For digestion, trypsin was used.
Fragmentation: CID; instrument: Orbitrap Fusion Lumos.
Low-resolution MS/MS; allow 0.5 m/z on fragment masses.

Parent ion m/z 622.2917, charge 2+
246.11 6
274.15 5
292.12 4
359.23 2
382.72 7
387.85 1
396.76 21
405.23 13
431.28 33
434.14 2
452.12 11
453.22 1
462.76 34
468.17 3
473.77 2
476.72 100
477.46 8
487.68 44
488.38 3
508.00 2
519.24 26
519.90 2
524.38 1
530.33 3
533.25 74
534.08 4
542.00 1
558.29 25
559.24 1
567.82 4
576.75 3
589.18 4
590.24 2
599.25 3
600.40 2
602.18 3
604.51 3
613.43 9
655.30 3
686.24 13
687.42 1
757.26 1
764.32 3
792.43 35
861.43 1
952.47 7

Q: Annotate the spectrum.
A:
274.15 y2-H2O
292.12 y2
359.23 b1
396.76 b5++
434.14 y3-H2O
452.12 y3
453.22 y3 iso1
476.72 b6++
530.33 a3
533.25 b7++
558.29 b3
559.24 b3 iso1
589.18 y4
613.43 precursor-H2O++
655.30 b4
686.24 y5
687.42 y5 iso1
792.43 b5
952.47 b6

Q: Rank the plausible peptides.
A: [+229.1629]-EQAPHC[+57.0215]IC[+57.0215] (99%)

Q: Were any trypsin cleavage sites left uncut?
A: The peptide contains none.

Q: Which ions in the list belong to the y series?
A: y2, y3, y4 and y5.

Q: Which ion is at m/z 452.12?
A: m/z 452.12 is assigned as y3, that is, the last 3 residues (CIC), charge 1+.

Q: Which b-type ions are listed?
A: b1, b3, b4, b5, b6 and b7.